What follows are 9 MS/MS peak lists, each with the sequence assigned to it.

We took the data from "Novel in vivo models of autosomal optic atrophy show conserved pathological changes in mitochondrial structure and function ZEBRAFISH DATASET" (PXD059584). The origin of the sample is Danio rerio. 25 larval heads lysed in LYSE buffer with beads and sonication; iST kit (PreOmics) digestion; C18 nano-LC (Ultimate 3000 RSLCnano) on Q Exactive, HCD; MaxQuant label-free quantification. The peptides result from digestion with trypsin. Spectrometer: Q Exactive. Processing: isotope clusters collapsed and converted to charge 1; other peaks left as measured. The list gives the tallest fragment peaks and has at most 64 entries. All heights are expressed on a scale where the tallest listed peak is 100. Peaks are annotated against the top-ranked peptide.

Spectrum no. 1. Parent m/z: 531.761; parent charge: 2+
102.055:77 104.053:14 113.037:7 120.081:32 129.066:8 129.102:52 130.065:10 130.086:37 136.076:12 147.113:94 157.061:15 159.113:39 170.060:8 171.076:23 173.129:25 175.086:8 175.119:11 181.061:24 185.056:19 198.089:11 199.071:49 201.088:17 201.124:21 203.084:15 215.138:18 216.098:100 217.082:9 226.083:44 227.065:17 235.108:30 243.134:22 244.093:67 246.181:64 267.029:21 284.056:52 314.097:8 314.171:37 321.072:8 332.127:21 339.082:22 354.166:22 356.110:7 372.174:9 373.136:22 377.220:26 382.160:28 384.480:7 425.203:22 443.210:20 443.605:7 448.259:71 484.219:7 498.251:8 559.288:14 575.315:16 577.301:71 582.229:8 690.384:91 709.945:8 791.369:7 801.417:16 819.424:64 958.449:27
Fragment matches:
imm. E: 102.055
imm. M: 104.053
y1-H2O: 129.102
y1-NH3: 130.086
y1: 147.113
internal EA: 201.088
internal AM: 203.084
internal EL-CO: 215.138
a2: 216.098
b2-H2O: 226.083
b2-NH3: 227.065
internal EL: 243.134
b2: 244.093
y2: 246.181
internal LEA: 314.171
internal EAM: 332.127
internal EEL-H2O: 354.166
b3-NH3: 356.110
internal EEL: 372.174
b3: 373.136
y3: 377.220
internal ELEA: 443.210
y4: 448.259
y5-H2O: 559.288
y5: 577.301
y6: 690.384
y7-H2O: 801.417
y7: 819.424
Possible sequences:
#1 NEELEAMVK - 99%

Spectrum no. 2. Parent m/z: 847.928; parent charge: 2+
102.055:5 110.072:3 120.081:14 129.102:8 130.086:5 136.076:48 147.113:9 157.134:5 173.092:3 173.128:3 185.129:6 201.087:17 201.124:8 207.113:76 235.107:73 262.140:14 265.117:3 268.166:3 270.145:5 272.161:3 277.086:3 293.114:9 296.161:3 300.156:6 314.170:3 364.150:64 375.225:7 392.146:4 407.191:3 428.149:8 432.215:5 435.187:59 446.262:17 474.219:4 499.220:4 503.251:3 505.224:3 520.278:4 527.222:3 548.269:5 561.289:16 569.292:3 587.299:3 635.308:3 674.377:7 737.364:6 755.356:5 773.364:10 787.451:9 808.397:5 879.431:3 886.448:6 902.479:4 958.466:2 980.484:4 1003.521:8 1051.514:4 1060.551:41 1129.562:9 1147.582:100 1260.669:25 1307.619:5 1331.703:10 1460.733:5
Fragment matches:
imm. E: 102.055
y1-H2O: 129.102
y1-NH3: 130.086
imm. Y: 136.076
y1: 147.113
internal AI-CO: 157.134
internal EA-CO: 173.092
internal IS-CO: 173.128
internal AI: 185.129
internal EA: 201.087
internal IS: 201.124
a2: 207.113
b2: 235.107
y2: 262.140
internal YE-CO: 265.117
internal AIS: 272.161
internal YE: 293.114
internal EAI-H2O: 296.161
internal LDA: 300.156
internal EAI: 314.170
b3: 364.150
y3: 375.225
a4: 407.191
b4: 435.187
y4: 446.262
a5: 520.278
b5: 548.269
y5: 561.289
b6: 635.308
y6: 674.377
y7: 787.451
y8: 902.479
y9: 1003.521
y10: 1060.551
y11-H2O: 1129.562
y11: 1147.582
y12: 1260.669
y13: 1331.703
y14: 1460.733
Possible sequences:
#1 AYEAISGTDILDAIDK - 99%

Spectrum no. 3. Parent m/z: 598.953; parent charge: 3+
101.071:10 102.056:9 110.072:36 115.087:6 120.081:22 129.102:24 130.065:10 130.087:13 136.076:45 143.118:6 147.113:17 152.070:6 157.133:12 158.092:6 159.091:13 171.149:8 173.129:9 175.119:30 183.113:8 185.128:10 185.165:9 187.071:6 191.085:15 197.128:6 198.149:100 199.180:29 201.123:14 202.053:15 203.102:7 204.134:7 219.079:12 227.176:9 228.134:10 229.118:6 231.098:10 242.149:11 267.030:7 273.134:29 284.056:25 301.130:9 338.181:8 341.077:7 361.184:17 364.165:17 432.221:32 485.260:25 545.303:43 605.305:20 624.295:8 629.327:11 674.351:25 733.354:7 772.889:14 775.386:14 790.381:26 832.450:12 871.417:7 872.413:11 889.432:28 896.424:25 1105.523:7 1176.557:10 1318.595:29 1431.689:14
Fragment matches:
imm. Q: 101.071
imm. E: 102.056
y1-NH3: 158.092
y1: 175.119
b2: 203.102
internal LAG: 242.149
y3: 361.184
y4: 432.221
y5: 545.303
y6: 674.351
y7: 775.386
y8-H2O: 871.417
y8-NH3: 872.413
y8: 889.432
Possible sequences:
#1 TTM[+15.9949]QVDTLNTELAGER - 90%

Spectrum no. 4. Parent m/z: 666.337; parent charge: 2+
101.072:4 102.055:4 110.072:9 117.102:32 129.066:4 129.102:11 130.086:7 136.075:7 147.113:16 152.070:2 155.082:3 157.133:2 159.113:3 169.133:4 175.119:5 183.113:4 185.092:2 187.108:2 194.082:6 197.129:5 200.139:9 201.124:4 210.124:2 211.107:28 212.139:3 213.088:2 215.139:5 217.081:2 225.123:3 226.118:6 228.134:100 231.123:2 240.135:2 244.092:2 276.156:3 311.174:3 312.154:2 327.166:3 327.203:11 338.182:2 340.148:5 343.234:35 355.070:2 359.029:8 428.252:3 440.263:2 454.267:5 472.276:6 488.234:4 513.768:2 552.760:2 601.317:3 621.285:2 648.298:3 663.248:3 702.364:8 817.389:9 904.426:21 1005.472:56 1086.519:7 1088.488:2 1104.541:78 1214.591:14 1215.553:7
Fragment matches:
imm. Q: 101.072
imm. E: 102.055
y1-H2O: 129.102
y1-NH3: 130.086
y1: 147.113
internal PV-CO: 169.133
internal VT-H2O: 183.113
internal PV: 197.129
a2: 200.139
internal VT: 201.124
b2-H2O: 210.124
b2-NH3: 211.107
internal DT: 217.081
b2: 228.134
b3: 327.203
y3: 343.234
b4: 428.252
y4-H2O: 454.267
y4: 472.276
y5: 601.317
y6: 702.364
y7: 817.389
y8: 904.426
y9: 1005.472
y10: 1104.541
y11-H2O: 1214.591
Possible sequences:
#1 VQVTSDTEEPVK - 99%

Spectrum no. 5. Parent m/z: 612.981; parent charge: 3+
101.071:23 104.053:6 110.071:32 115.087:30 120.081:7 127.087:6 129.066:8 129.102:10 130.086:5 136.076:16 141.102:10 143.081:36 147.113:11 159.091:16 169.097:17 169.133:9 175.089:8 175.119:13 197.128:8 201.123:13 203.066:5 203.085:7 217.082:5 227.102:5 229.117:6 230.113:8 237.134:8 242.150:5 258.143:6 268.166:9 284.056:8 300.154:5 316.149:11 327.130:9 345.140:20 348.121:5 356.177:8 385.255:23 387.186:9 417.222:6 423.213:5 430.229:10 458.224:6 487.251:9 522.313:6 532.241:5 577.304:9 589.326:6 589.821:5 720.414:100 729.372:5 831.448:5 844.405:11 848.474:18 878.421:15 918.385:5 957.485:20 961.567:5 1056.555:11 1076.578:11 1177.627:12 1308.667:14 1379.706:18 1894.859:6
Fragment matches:
imm. Q: 101.071
imm. M: 104.053
imm. H: 110.071
a2: 115.087
b2: 143.081
internal AM-CO: 175.089
y1: 175.119
internal DI-CO: 201.123
internal SD: 203.066
internal AM: 203.085
internal TD: 217.082
internal DI: 229.117
b3: 230.113
internal LQ: 242.150
internal DIA: 300.154
internal SDI: 316.149
b4-H2O: 327.130
b4: 345.140
internal MTD: 348.121
y3: 385.255
internal ASDI: 387.186
a5: 430.229
b5: 458.224
y4: 522.313
y10++: 589.326
y6: 720.414
y7-NH3: 831.448
y7: 848.474
y9: 1076.578
y10: 1177.627
y11: 1308.667
y12: 1379.706
Possible sequences:
#1 AASDIAMTDLQPTHPIR - 99%

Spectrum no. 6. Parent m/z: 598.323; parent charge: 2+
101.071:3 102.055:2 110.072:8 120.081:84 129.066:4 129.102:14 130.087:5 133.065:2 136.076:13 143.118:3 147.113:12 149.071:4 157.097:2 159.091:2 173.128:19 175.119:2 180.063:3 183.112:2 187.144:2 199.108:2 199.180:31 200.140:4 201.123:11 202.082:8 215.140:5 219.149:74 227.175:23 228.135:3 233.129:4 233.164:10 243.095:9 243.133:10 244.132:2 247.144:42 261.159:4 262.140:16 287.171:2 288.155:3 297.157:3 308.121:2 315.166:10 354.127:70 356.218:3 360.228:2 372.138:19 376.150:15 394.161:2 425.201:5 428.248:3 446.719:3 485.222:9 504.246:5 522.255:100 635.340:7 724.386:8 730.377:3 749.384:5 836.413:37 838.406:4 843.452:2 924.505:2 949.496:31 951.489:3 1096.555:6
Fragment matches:
imm. F: 120.081
y1-H2O: 129.102
y1-NH3: 130.087
imm. Y: 136.076
y1: 147.113
internal IS-CO: 173.128
internal IS-H2O: 183.112
internal NI-CO: 200.140
internal IS: 201.123
internal SN: 202.082
a2: 219.149
internal NI: 228.135
internal FI-CO: 233.164
y2-H2O: 244.132
b2: 247.144
internal FI: 261.159
y2: 262.140
internal ISN-H2O: 297.157
internal ISN: 315.166
b3: 360.228
internal PYD: 376.150
y3: 425.201
internal ISNI: 428.248
y4-H2O: 504.246
y4: 522.255
y5: 635.340
y6: 749.384
y7: 836.413
y8: 949.496
Possible sequences:
#1 VFISNIPYDK - 99%

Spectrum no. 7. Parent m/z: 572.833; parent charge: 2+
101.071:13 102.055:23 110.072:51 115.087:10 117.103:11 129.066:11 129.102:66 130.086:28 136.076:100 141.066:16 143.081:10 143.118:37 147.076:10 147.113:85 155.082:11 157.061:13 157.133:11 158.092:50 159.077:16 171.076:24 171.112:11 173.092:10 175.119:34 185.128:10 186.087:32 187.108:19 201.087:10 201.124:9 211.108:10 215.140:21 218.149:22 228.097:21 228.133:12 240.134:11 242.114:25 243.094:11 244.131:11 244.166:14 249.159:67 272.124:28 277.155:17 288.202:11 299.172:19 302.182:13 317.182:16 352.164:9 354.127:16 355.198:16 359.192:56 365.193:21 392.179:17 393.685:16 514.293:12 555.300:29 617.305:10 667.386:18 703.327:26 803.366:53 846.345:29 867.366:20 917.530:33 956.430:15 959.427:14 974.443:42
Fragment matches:
imm. Q: 101.071
imm. H: 110.072
y1-H2O: 129.102
y1-NH3: 130.086
y1: 147.113
y2-NH3: 201.124
b2-NH3: 211.108
y2: 218.149
b2: 228.133
b3: 365.193
y6: 667.386
y8: 917.530
Possible sequences:
#1 VQHLHQLAAK - 99%

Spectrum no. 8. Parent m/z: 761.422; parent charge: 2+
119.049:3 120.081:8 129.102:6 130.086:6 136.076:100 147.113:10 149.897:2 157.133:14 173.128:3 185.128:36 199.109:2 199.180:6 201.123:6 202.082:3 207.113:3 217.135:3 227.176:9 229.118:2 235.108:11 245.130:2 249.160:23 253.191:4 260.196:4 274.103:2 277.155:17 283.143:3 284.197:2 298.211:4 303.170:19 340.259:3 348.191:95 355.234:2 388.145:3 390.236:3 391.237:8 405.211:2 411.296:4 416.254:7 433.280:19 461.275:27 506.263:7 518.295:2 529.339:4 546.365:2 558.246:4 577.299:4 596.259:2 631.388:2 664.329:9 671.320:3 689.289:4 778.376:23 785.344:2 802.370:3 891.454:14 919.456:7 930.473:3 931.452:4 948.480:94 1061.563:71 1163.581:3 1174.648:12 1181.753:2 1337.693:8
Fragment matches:
y1-H2O: 129.102
y1-NH3: 130.086
imm. Y: 136.076
y1: 147.113
a2: 157.133
b2: 185.128
internal LL-CO: 199.180
internal NS: 202.082
internal AY-CO: 207.113
internal ML-CO: 217.135
internal LL: 227.176
internal AY: 235.108
internal ML: 245.130
internal YL-CO: 249.160
y2: 260.196
internal SAD: 274.103
internal YL: 277.155
internal LLG: 284.197
b3: 348.191
internal NSAD: 388.145
internal YLL: 390.236
y3: 391.237
a4: 433.280
b4: 461.275
y4: 506.263
y5: 577.299
y6: 664.329
y7: 778.376
y8: 891.454
y9-H2O: 930.473
y9-NH3: 931.452
y9: 948.480
y10: 1061.563
y11: 1174.648
Possible sequences:
#1 IAYLLGLNSADMLK - 99%

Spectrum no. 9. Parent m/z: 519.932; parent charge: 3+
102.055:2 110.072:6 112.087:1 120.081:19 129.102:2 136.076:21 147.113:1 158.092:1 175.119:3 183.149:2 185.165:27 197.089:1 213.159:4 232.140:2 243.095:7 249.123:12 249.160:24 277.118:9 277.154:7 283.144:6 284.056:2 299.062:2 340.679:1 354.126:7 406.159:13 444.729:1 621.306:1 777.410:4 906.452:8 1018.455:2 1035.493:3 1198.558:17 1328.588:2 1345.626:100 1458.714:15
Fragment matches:
imm. E: 102.055
imm. R-NH3: 112.087
imm. F: 120.081
imm. Y: 136.076
y1-NH3: 158.092
y1: 175.119
a2: 185.165
b2: 213.159
y2: 232.140
y7-H2O++: 444.729
y5: 621.306
y6: 777.410
y7: 906.452
y8: 1035.493
y9: 1198.558
y10-NH3: 1328.588
y10: 1345.626
y11: 1458.714
Possible sequences:
#1 VIFYEERNFQGR - 99%